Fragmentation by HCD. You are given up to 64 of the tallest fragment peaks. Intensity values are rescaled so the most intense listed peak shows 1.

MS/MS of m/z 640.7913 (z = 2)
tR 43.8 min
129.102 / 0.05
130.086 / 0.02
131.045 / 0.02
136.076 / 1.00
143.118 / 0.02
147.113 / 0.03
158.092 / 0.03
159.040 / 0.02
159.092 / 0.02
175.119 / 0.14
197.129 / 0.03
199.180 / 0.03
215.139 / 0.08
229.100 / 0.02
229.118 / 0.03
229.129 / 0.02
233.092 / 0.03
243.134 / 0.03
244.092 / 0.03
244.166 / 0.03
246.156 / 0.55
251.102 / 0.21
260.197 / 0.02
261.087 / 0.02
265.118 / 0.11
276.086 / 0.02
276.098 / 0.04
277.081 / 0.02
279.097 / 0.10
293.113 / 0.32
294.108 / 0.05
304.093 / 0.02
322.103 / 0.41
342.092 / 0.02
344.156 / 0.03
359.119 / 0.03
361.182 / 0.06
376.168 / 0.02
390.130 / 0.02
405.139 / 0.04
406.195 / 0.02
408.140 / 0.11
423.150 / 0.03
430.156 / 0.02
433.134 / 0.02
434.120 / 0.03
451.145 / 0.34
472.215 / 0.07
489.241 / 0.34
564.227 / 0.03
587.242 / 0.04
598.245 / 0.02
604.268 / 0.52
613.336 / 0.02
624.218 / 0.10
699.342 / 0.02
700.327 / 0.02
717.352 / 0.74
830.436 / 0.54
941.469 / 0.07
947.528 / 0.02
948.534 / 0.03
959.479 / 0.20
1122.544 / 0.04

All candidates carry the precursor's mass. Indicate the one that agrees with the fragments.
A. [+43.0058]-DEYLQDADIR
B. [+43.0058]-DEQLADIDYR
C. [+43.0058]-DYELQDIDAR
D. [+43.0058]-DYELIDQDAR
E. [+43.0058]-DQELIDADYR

Answer D: [+43.0058]-DYELIDQDAR. b and y ions with a match: 7 for A, 3 for B, 11 for C, 13 for D and 3 for E.

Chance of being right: 0.99
Annotated peaks: a1 = 131.045, imm(Y) = 136.076, y1-NH3 = 158.092, b1 = 159.040, y1 = 175.119, internal EL-CO = 215.139, internal ID = 229.118, y2-NH3 = 229.129, internal EL = 243.134, internal DQ = 244.092, y2 = 246.156, internal YE-CO = 265.118, internal YE = 293.113, a2 = 294.108, b2-H2O = 304.093, b2 = 322.103, y3-NH3 = 344.156, internal DQD = 359.119, y3 = 361.182, internal YEL = 406.195, a3 = 423.150, internal DQDA = 430.156, b3-H2O = 433.134, b3 = 451.145, y4-NH3 = 472.215, y4 = 489.241, b4 = 564.227, y5-NH3 = 587.242, y5 = 604.268, y6-H2O = 699.342, y6-NH3 = 700.327, y6 = 717.352, y7 = 830.436, y8-H2O = 941.469, y8 = 959.479, y9 = 1122.544